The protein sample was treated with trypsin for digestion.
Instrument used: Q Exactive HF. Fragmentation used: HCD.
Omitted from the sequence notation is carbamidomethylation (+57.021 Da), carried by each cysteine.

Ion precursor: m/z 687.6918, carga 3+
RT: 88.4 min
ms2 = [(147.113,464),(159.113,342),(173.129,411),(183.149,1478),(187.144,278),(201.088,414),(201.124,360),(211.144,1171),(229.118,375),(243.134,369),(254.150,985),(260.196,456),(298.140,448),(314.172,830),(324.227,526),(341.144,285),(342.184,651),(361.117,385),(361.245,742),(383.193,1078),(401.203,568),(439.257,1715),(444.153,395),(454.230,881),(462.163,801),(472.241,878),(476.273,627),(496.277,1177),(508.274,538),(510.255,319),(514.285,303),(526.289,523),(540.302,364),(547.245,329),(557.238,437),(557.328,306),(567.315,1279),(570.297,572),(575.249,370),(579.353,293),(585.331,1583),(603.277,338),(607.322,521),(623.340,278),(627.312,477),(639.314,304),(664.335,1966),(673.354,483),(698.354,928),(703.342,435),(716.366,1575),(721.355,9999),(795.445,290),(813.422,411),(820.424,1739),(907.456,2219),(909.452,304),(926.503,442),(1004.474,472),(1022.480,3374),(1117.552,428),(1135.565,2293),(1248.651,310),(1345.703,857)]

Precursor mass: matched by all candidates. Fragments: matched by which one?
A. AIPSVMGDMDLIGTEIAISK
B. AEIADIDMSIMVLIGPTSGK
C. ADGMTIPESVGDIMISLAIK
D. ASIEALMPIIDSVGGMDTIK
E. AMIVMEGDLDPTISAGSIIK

D

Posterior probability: 99%
Fragment annotation:
ion	m/z
y7	721.355
y10	1022.480
y11	1135.565
y9	907.456
y6	664.335
y8	820.424
int. PIID	439.257
b6	585.331
b7	716.366
int. PI-CO	183.149
b6-H2O	567.315
int. PI	211.144
b4-H2O	383.193
b3-H2O	254.150
b7-H2O	698.354
y9++	454.230
b5	472.241
y13	1345.703
int. IEA	314.172
y3	361.245
int. LMP	342.184
y4	476.273
b4	401.203
int. PII	324.227
int. PIIDS	526.289
y13++	673.354
y10-H2O	1004.474
y1	147.113
y2	260.196
b9	926.503
y7-H2O	703.342
y11-H2O	1117.552
int. EA	201.088
int. SI-CO	173.129
b8	813.422
int. GGMD	361.117
int. ID	229.118
int. IE	243.134
int. SI	201.124
y12	1248.651
a6	557.328